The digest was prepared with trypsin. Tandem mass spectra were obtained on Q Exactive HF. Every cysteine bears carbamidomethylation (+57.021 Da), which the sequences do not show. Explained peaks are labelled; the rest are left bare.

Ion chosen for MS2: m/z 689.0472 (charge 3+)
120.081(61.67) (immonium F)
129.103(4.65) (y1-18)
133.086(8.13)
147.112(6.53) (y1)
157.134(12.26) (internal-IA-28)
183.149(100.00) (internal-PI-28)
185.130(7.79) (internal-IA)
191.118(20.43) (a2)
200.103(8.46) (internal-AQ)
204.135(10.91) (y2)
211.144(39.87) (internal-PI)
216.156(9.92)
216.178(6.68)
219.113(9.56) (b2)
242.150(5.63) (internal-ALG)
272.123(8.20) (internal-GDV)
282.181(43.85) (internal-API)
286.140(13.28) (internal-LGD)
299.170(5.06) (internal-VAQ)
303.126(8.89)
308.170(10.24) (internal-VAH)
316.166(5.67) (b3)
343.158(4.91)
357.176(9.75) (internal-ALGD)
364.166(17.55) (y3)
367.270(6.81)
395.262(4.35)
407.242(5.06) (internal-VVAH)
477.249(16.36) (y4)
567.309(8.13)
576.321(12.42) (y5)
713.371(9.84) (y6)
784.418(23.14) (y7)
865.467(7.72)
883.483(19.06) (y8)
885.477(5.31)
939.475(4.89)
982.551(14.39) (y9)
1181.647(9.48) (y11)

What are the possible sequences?
FAPIALGDVAQVVAHVLCGK 99%